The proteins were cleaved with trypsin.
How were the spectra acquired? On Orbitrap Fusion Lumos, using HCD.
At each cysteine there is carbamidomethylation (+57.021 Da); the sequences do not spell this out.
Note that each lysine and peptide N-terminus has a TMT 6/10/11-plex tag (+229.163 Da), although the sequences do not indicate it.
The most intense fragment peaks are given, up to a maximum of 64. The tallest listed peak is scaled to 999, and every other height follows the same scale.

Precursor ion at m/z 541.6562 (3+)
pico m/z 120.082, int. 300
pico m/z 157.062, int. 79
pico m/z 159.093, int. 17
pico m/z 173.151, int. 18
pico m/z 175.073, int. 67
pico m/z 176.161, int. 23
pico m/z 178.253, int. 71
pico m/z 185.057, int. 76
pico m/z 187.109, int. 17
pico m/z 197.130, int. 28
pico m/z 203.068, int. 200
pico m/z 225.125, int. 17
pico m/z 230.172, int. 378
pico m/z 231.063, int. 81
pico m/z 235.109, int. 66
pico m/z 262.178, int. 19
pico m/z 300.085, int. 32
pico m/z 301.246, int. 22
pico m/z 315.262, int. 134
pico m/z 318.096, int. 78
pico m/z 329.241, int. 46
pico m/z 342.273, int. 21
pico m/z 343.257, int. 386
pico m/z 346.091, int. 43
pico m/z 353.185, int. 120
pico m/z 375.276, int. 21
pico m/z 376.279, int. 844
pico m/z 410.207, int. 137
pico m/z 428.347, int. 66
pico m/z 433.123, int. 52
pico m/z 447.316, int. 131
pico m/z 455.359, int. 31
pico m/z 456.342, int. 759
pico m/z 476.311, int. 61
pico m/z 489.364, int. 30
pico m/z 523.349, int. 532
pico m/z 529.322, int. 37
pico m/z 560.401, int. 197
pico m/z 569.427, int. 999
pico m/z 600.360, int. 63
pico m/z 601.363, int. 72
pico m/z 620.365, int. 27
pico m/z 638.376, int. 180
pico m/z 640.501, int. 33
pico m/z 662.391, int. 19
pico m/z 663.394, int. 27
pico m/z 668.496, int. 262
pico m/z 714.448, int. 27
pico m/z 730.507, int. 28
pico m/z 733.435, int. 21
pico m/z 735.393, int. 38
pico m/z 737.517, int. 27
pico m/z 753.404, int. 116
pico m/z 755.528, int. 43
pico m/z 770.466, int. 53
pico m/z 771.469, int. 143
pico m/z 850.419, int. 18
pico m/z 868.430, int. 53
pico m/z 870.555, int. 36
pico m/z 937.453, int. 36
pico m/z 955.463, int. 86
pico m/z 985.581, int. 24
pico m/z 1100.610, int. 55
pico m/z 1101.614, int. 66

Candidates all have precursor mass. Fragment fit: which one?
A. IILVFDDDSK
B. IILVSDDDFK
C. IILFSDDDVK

Best fit: B
b and y ions matched: 6 for A, 15 for B and 4 for C.

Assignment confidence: 99%
Ions assigned: {"imm(F)": 120.082, "internal-SD-CO": 175.073, "internal-SD-H2O": 185.057, "internal-VS": 187.109, "internal-SD": 203.068, "cleaved tag": 230.172, "internal-DD": 231.063, "y(2)++": 262.178, "internal-SDD-H2O": 300.085, "a(1)+": 315.262, "internal-SDD": 318.096, "b(1)+": 343.257, "internal-DDD": 346.091, "y(1)+": 376.279, "a(2)+": 428.347, "internal-SDDD": 433.123, "b(2)+": 456.342, "y(2)+": 523.349, "b(3)+": 569.427, "y(3)-H2O+": 620.365, "y(3)+": 638.376, "a(4)+": 640.501, "b(4)+": 668.496, "y(4)-H2O+": 735.393, "b(5)-H2O+": 737.517, "y(4)+": 753.404, "b(5)+": 755.528, "y(5)-H2O+": 850.419, "y(5)+": 868.430, "b(6)+": 870.555, "y(6)-H2O+": 937.453, "y(6)+": 955.463, "b(7)+": 985.581, "b(8)+": 1100.610, "b(8)+ isotope": 1101.614}